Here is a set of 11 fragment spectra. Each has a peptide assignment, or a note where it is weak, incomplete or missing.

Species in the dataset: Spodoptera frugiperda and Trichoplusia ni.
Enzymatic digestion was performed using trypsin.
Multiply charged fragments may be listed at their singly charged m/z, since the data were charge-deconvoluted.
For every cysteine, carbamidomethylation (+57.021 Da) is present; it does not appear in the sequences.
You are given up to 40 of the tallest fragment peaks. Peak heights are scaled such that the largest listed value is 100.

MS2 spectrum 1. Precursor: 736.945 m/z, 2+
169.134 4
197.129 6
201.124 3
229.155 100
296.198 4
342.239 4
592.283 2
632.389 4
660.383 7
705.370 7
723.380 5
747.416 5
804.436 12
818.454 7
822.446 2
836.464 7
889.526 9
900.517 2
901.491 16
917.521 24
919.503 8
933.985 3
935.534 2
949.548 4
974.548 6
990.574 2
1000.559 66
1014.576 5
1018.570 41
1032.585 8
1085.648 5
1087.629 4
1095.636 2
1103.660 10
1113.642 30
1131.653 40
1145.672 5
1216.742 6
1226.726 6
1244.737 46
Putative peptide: VPVIGGHSGITIIPL (confident)
Elemental formula: C69H117N17O18; Calculated monoisotopic mass: 1471.8762 Da
Assigned peaks: 229.155 y2 | 1000.559 b11-18 | 1244.737 b13 | 1018.570 b11 | 1131.653 b12 | 1113.642 b12-18 | 917.521 b10 | 804.436 b9 | 1103.660 a12 | 889.526 a10 | 660.383 b7 | 1216.742 a13 | 1226.726 b13-18 | 197.129 b2 | 747.416 b8 | 342.239 y3 | 296.198 b3 | 169.134 a2 | 632.389 a7 | 990.574 a11

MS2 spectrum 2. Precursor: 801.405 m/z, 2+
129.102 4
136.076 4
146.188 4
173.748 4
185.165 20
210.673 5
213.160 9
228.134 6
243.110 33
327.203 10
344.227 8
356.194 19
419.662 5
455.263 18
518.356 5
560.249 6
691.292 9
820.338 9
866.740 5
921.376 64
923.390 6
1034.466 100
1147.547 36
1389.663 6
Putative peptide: VINQILTEMD[Dehydrated]GMGAK (leaning)
Assigned peaks: 1034.466 y10 | 921.376 y9 | 1147.547 y11 | 243.110 internal NQ | 185.165 a2 | 356.194 internal INQ | 455.263 b4 | 327.203 b3 | 691.292 y7 | 820.338 y8 | 213.160 b2 | 1389.663 y13 | 560.249 y6 | 228.134 internal IN | 129.102 y1-18

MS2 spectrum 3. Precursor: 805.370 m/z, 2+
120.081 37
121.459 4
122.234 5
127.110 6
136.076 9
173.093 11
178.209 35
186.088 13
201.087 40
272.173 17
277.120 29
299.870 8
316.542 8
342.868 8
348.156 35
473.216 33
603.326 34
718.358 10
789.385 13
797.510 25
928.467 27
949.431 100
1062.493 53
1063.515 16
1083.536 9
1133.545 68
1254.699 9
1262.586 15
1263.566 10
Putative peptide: AEFEALCADLW[Dioxidation]PR (fairly confident)
Elemental formula: C71H104N18O23S; Calculated monoisotopic mass: 1608.7242 Da
Assigned peaks: 949.431 y7 | 1133.545 y9 | 201.087 b2 | 120.081 imm. F | 348.156 b3 | 603.326 y4 | 473.216 y3-17 | 277.120 internal EF | 272.173 y2 | 1262.586 y10 | 789.385 y6 | 173.093 a2 | 718.358 y5

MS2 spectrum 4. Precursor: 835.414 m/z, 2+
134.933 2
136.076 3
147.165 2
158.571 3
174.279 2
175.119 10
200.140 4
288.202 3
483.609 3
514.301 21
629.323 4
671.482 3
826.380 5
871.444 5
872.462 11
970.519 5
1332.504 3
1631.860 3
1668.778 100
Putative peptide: DLGNNNAVLEDPELR isolated at M+1 (fairly confident)
Elemental formula: C69H113N21O27; Calculated monoisotopic mass: 1667.8115 Da
Assigned peaks: 514.301 y4 | 175.119 y1 | 871.444 y7 | 970.519 y8 | 629.323 y5 | 288.202 y2

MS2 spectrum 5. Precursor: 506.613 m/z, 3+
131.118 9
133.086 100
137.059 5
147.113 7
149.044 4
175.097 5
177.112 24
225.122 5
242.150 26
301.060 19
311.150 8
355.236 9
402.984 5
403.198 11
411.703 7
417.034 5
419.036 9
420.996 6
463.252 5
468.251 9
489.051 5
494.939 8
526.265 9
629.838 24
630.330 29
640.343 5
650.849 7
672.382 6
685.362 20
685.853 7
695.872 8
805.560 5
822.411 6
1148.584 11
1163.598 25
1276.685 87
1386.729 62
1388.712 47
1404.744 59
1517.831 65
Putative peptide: IQLLDLPGIIEGAK with a calcium ion in place of two protons (+37.947 Da) (unlocalised) (doubtful)
Assigned peaks: 1276.685 y12 | 1517.831 precursor | 1386.729 y13-18 | 1404.744 y13 | 630.330 y12-17^2+ | 242.150 b2 | 1163.598 y11 | 629.838 y12-18^2+ | 403.198 y8-17^2+ | 355.236 b3 | 468.251 y9^2+ | 147.113 y1 | 411.703 y8^2+ | 822.411 y8 | 225.122 b2-17

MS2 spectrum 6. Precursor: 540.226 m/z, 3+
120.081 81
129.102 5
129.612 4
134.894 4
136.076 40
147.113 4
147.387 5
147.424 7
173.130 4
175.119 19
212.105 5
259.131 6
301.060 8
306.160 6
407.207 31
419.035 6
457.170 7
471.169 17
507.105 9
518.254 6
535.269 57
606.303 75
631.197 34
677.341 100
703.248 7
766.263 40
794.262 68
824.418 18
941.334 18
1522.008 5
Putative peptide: DMHSCYFAAQTMR isolated at M+1 (confident)
Elemental formula: C67H100N20O21S3; Calculated monoisotopic mass: 1616.6534 Da
Assigned peaks: 677.341 y6 | 120.081 imm. F | 606.303 y5 | 794.262 b6 | 535.269 y4 | 766.263 a6 | 136.076 imm. Y | 631.197 b5 | 407.207 y3 | 175.119 y1 | 824.418 y7 | 941.334 b7 | 471.169 b4 | 259.131 y4-18^2+ | 306.160 y2

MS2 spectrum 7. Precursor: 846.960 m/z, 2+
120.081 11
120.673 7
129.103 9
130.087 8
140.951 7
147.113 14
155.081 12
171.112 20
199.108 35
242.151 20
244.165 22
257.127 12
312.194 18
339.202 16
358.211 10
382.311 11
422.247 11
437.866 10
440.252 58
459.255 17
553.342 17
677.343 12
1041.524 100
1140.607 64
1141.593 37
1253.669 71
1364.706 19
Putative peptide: TPIQIVGDDLT[Dehydrated]VTNPK (doubtful); or TPIQIVGD[Dehydrated]DLTVTNPK (doubtful); or TPIQIVGDD[Dehydrated]LTVTNPK (doubtful)
The fragments leave the site open.
Assigned peaks, taking the likeliest candidate: 1041.524 y10 | 1253.669 y12 | 1140.607 y11 | 440.252 b4 | 199.108 b2 | 244.165 y2 | 242.151 internal IQ | 171.112 a2 | 1364.706 y13-17 | 312.194 b3 | 459.255 y4 | 553.342 b5 | 339.202 internal PIQ | 147.113 y1 | 422.247 b4-18 | 358.211 y3 | 129.103 y1-18 | 130.087 y1-17

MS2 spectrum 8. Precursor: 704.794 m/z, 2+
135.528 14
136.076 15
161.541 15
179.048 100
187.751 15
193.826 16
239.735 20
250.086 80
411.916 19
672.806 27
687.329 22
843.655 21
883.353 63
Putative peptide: DHSDVSNQLYAC (fairly confident)
Elemental formula: C57H85N17O23S; Calculated monoisotopic mass: 1407.5725 Da
Assigned peaks: 179.048 y1 | 250.086 y2 | 883.353 b8 | 136.076 imm. Y

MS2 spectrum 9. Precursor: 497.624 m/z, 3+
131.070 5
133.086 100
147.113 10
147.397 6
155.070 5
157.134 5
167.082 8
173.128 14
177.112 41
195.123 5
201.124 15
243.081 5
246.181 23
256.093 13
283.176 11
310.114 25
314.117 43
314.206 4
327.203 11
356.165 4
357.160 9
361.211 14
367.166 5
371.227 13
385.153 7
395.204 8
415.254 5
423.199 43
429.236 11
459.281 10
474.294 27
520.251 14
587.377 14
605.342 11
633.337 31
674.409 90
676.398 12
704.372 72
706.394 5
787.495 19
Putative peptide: N[Deamidated]GHLPLAISLIDVK (fairly confident)
Elemental formula: C68H115N17O20; Calculated monoisotopic mass: 1489.8504 Da
Assigned peaks: 674.409 y6 | 704.372 b7 | 423.199 b4 | 633.337 b6 | 474.294 y4 | 310.114 b3 | 246.181 y2 | 787.495 y7 | 201.124 internal IS | 361.211 y3 | 173.128 internal IS-28 | 520.251 b5 | 587.377 y5 | 429.236 internal SLID | 605.342 a6 | 459.281 y13^3+ | 147.113 y1 | 395.204 a4 | 314.206 internal ISL

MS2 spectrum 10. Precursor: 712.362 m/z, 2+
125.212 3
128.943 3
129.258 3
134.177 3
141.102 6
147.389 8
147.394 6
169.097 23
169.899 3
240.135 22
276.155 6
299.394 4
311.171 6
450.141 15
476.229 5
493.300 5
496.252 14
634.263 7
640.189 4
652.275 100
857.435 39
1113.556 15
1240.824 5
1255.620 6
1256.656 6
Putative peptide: PAAAGGAAPAAAAAEEK (fairly confident)
Elemental formula: C60H98N18O22; Calculated monoisotopic mass: 1422.7103 Da
Assigned peaks: 857.435 y9 | 169.097 b2 | 240.135 b3 | 1113.556 y13 | 496.252 b7 | 141.102 a2 | 276.155 y2 | 1255.620 y15 | 311.171 b4 | 476.229 y4

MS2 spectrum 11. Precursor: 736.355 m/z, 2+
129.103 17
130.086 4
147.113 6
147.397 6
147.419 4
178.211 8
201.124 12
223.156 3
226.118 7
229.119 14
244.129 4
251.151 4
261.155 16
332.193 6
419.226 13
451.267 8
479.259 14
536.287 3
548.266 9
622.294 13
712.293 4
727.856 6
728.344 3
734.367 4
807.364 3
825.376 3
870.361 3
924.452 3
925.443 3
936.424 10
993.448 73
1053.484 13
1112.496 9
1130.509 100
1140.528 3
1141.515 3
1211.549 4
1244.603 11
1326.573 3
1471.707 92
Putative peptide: N[Deamidated]IIHGSDSVESANK (confident)
Elemental formula: C60H98N18O25; Calculated monoisotopic mass: 1470.6951 Da
Assigned peaks: 1130.509 y11 | 1471.707 precursor | 993.448 y10 | 129.103 y1-18 | 261.155 y2 | 229.119 b2 | 479.259 b4 | 419.226 y4 | 622.294 y12^2+ | 1053.484 b10 | 201.124 a2 | 936.424 y9 | 1112.496 y11-18 | 548.266 y5 | 451.267 a4 | 147.113 y1 | 332.193 y3 | 244.129 y2-17 | 251.151 internal IH | 130.086 y1-17 | 734.367 y7 | 1211.549 b12 | 825.376 b8 | 536.287 b5 | 924.452 b9 | 807.364 b8-18 | 1140.528 b11 | 223.156 internal IH-28